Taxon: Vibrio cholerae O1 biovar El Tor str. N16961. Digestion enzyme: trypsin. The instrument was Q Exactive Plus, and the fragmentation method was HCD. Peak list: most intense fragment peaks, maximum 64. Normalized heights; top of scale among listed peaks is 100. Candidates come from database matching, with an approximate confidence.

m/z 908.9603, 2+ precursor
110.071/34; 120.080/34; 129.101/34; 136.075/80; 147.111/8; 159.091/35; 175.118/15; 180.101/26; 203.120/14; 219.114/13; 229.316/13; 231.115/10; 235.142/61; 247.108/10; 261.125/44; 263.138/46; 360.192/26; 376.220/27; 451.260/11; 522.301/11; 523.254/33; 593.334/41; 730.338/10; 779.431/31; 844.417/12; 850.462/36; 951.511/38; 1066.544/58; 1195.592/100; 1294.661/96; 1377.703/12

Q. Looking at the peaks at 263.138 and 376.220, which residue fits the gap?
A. Gap: 113.082 | Match: leucine or isoleucine (L/I) | Residue mass: 113.084

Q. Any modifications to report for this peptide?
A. Yes, it carries oxidation on M4.

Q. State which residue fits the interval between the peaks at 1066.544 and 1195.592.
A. The interval measures 129.048 and matches glutamate (E), residue mass 129.043.

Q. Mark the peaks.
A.
m/z 175.12: y1 +R
m/z 451.26: y3 +LY
m/z 522.30: y4 +A
m/z 593.33: y5 +A
m/z 779.43: y7 +SV
m/z 850.46: y8 +A
m/z 951.51: y9 +T
m/z 1066.54: y10 +D
m/z 1195.59: y11 +E
m/z 1294.66: y12 +V
m/z 263.14: b2 +YV
m/z 376.22: b3 +L
m/z 523.25: b4 +M(ox)
m/z 235.14: a2
m/z 219.11: int(M(ox)V-28)
m/z 247.11: int(M(ox)V)
m/z 261.13: int(LM(ox))
m/z 360.19: int(VLM(ox))
m/z 136.08: imm(Y)

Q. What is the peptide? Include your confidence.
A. YVLM(ox)VEDTASVAALYR (firm)

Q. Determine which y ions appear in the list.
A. y1, y3, y4, y5, y7, y8, y9, y10, y11 and y12.

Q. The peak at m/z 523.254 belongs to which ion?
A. The ion at m/z 523.254 is b4, corresponding to the first 4 residues (YVLM), charge 1+.